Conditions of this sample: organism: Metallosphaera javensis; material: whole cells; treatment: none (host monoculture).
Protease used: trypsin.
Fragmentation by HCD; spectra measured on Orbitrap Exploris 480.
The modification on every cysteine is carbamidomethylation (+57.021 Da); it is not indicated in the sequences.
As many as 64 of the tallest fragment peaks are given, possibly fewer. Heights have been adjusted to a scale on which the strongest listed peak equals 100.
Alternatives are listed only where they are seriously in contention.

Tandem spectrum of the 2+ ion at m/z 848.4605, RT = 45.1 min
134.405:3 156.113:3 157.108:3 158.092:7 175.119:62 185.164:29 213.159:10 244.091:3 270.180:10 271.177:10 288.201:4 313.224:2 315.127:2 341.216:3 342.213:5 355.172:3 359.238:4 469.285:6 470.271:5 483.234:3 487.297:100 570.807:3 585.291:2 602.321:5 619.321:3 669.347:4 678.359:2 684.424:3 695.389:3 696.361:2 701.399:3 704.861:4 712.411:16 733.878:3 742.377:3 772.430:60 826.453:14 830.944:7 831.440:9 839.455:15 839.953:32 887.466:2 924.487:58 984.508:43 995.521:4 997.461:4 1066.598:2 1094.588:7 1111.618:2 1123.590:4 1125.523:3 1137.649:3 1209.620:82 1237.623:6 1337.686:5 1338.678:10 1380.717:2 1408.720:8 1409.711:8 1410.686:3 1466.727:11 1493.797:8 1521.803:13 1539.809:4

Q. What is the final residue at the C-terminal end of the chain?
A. Arginine (R)

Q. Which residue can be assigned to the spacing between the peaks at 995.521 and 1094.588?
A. The gap comes to 99.067. The residue that fits is valine (V), residue mass 99.068.

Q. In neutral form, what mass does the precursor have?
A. (m/z − 1.00728) × 2 = 1694.906 Da.

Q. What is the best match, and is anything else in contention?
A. VIGATNRPDAVDQALR, firm

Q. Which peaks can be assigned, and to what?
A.
y1-18	157.11
y1-17	158.09
y1	175.12
a2	185.16
b2	213.16
int DQ	244.09
b3	270.18
y2-17	271.18
y2	288.20
a4	313.22
int DQA	315.13
b4	341.22
y3-17	342.21
y3	359.24
y4-18	469.29
y4-17	470.27
y4	487.30
y10^2	570.81
y5-17	585.29
y5	602.32
y11-17^2	619.32
b13^2	669.35
y12^2	678.36
b7-17	695.39
b14-17^2	696.36
y6	701.40
b14^2	704.86
b7	712.41
y14-17^2	733.88
y14^2	742.38
y7	772.43
precursor-18^2	839.46
precursor-17^2	839.95
y8	887.47
b9	924.49
y9	984.51
b10	995.52
a11	1066.60
b11	1094.59
y10-17	1123.59
b12	1209.62
y11-17	1237.62
b13	1337.69
y12-17	1338.68
a14	1380.72
b14	1408.72
y13-17	1409.71
y14-17	1466.73
a15	1493.80
b15	1521.80